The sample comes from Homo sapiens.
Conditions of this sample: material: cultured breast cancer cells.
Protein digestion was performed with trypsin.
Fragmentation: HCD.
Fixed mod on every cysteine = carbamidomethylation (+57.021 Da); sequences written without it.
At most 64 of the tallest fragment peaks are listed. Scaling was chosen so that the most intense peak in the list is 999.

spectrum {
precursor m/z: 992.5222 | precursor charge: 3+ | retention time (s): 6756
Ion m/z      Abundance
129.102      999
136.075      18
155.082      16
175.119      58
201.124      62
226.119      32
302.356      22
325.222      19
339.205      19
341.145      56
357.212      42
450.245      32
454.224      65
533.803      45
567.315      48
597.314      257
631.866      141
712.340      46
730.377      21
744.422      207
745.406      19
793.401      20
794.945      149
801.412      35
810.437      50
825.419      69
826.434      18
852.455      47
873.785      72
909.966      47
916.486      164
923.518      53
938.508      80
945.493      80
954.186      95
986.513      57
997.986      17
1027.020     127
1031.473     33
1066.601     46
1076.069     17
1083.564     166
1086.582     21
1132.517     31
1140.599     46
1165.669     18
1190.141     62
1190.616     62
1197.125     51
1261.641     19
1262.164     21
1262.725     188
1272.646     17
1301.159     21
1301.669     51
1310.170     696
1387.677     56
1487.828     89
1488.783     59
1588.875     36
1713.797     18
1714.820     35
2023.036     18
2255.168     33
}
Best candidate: DLKPENILYADDTPGAPVKIIDFGFAR
Confidence: 0.99
PTMs: none
Elemental formula: C137H211N33O41
Precursor mass error: +0.3 ppm
Backbone bonds with an ion: 20 of 26
Protein's organism: Homo sapiens
Order not shown by the fragments: D1-L2, N6-I7, P14-A16, G24-A26
Assigned peaks: 175.119 is y1, 450.245 is y4, 597.314 is y5, 712.340 is y6, 825.419 is y7, 938.508 is y8, 1066.601 is y9, 533.803 is y9++, 1165.669 is y10, 1262.725 is y11, 631.866 is y11++, 1487.828 is y14, 744.422 is y14++, 1588.875 is y15, 794.945 is y15++, 852.455 is y16++, 909.966 is y17++, 945.493 is y18++, 1027.020 is y19++, 1083.564 is y20++, 1197.125 is y22++, 1261.641 is y23++, 1310.170 is y24++, 873.785 is y24+++, 916.486 is y25+++, 357.212 is b3, 810.437 is b7, 923.518 is b8, 1086.582 is b9, 1272.646 is b11, 1387.677 is b12, 1076.069 is b20++, 1301.159 is y24-H2O++, 1301.669 is y24-NH3++, 339.205 is b3-H2O, 1140.599 is b10-NH3, 201.124 is a2, 986.513 is precursor-H2O+++, 155.082 is internal PG, 226.119 is internal PGA, 325.222 is internal PVK, 341.145 is internal PEN, 567.315 is internal PENIL, 730.377 is internal PENILY, 136.075 is immonium Y